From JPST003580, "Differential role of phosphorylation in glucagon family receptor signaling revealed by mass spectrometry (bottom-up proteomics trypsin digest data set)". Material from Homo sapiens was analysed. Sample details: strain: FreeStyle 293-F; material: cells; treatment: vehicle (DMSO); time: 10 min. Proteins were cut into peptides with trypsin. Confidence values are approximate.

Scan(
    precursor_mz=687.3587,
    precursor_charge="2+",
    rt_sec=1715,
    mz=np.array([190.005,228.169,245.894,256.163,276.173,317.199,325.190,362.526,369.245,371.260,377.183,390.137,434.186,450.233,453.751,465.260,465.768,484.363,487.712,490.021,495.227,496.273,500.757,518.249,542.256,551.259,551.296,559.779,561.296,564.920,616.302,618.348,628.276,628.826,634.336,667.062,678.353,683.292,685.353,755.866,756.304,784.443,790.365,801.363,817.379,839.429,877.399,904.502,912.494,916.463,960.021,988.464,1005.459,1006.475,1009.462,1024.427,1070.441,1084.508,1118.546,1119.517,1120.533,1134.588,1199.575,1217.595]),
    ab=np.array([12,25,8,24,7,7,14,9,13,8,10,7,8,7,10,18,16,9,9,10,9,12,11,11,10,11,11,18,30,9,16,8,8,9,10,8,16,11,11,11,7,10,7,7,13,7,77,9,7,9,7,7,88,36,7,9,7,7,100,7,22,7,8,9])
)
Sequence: (+57.02)-VVIQSNDDIASR (80%)
Peak annotations: a2 at 228.169, b2 at 256.163, b3 at 369.245, y10-NH3 2+ at 551.259, y10 2+ at 559.779, y5 at 561.296, prec-H2O 2+ at 678.353, y7 at 790.365, y8 at 877.399, y9 at 1005.459, y10 at 1118.546, b11 at 1199.575, y11 at 1217.595